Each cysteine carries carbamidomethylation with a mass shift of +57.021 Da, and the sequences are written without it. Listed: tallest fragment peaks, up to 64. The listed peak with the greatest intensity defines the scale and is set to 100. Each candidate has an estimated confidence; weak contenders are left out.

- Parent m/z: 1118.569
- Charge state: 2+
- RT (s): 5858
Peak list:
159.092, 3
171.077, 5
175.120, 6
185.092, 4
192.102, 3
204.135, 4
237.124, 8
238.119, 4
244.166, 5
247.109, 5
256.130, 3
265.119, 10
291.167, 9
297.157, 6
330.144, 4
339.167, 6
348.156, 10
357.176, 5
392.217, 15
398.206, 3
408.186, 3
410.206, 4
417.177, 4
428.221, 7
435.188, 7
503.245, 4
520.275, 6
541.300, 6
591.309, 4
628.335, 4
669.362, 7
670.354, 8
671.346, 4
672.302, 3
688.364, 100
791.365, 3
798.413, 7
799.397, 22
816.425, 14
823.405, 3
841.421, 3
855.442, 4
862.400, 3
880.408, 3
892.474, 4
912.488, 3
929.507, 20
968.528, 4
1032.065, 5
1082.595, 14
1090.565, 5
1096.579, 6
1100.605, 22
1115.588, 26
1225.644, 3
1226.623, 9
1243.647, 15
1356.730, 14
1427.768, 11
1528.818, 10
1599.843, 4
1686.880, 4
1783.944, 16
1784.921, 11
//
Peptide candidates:
- YTTSPSATALQWLQPAQTSGK (secure)
Mods: none
Matched intensity: 75%
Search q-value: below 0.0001
Source protein: Peptidase M1 leukotriene A4 hydrolase/aminopeptidase C-terminal domain-containing protein (732953, A0A8R2DLU4)
Location: 240-260
Observed mass: 2235.123 Da
Residues whose order the peaks leave open: Y1-T2, T3-S4, G20-K21
Annotation:
- 159.092: imm(W)
- 185.092: int. SP
- 204.135: y2
- 237.124: a2
- 238.119: int. PSA-18
- 247.109: b2-18
- 256.130: int. PSA
- 265.119: b2
- 291.167: y3
- 297.157: int. QPA
- 348.156: b3-18
- 357.176: int. PSAT
- 392.217: y4
- 398.206: int. PAQT
- 435.188: b4-18
- 503.245: y5-17
- 520.275: y5
- 541.300: int. PSATAL
- 591.309: y6
- 670.354: y7-18
- 688.364: y7
- 791.365: b8-18
- 798.413: y8-18
- 799.397: y8-17
- 816.425: y8
- 862.400: b9-18
- 880.408: b9
- 892.474: y17^2+
- 912.488: y9-17
- 929.507: y9
- 1115.588: y10
- 1225.644: y11-18
- 1226.623: y11-17
- 1243.647: y11
- 1356.730: y12
- 1427.768: y13
- 1528.818: y14
- 1599.843: y15
- 1686.880: y16
- 1783.944: y17

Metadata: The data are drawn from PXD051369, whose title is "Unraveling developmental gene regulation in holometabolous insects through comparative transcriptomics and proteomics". Species: Bombyx mori. Digestion was done with trypsin. MS instrument: Orbitrap Exploris 480 | fragmentation: HCD.